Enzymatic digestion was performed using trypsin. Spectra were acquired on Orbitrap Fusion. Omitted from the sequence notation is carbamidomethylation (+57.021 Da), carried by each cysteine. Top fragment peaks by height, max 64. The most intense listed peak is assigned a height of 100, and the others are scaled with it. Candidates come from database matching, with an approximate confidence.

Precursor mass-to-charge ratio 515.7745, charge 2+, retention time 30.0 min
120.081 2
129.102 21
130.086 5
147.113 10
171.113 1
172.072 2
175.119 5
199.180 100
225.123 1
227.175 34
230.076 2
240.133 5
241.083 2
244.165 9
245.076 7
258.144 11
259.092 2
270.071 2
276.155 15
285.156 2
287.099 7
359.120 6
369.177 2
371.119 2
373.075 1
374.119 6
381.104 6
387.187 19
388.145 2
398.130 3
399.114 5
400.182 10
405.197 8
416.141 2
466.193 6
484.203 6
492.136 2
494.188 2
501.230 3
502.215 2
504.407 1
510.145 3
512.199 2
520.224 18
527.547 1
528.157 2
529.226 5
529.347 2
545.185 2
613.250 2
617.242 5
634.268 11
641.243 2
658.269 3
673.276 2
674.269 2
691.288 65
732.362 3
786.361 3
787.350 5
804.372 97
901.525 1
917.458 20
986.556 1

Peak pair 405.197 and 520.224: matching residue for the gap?
For a gap of 115.027, the match is aspartate (D), with residue mass 115.027.

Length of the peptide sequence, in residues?
9 residues in total.

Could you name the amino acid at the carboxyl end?
Residue: lysine (K).

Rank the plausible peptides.
ILLGNDEEK
Match probability: 99%

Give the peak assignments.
{"y1-18": 129.102, "y1-17": 130.086, "y1": 147.113, "LG internal": 171.113, "GN internal": 172.072, "a2": 199.180, "b2": 227.175, "ND internal": 230.076, "EE-18 internal": 241.083, "DE internal": 245.076, "y2-18": 258.144, "EE internal": 259.092, "y2": 276.155, "LGN internal": 285.156, "GND internal": 287.099, "NDE internal": 359.120, "DEE internal": 374.119, "y3-18": 387.187, "LGND internal": 400.182, "y3": 405.197, "GNDE internal": 416.141, "y4-18": 502.215, "y4": 520.224, "y5-17": 617.242, "y5": 634.268, "y6-18": 673.276, "y6-17": 674.269, "y6": 691.288, "y7-18": 786.361, "y7-17": 787.350, "y7": 804.372, "y8": 917.458}

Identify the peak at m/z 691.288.
m/z 691.288 = y6; the last 6 residues (GNDEEK), charge 1+.